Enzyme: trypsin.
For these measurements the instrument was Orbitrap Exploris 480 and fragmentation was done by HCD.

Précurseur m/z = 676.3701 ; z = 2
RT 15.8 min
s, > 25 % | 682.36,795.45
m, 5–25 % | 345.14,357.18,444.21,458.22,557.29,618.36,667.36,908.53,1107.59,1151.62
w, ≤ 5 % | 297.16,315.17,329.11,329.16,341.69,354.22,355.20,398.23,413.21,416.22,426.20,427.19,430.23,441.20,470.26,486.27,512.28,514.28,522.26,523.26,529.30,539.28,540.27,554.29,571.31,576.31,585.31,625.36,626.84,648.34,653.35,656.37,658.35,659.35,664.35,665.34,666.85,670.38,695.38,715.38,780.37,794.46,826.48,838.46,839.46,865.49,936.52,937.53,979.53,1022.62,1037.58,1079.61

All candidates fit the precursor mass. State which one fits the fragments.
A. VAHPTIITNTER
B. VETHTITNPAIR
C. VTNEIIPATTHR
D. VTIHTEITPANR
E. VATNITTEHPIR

The answer is VTNEIIPATTHR, option C.

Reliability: 99%
Assigned peaks:
* 297.16 = b3-H2O
* 315.17 = b3
* 341.69 = y6²⁺
* 345.14 = internal TNE
* 357.18 = internal NEI
* 398.23 = y7²⁺
* 416.22 = a4
* 426.20 = b4-H2O
* 427.19 = b4-NH3
* 444.21 = b4
* 458.22 = internal TNEI
* 470.26 = internal NEII
* 514.28 = y4
* 529.30 = a5
* 539.28 = b5-H2O
* 540.27 = b5-NH3
* 557.29 = b5
* 576.31 = y10²⁺
* 585.31 = y5
* 626.84 = y11²⁺
* 653.35 = b6-NH3
* 664.35 = y6-H2O
* 665.34 = y6-NH3
* 667.36 = precursor-H2O²⁺
* 670.38 = b6
* 682.36 = y6
* 795.45 = y7
* 838.46 = b8
* 908.53 = y8
* 1037.58 = y9
* 1151.62 = y10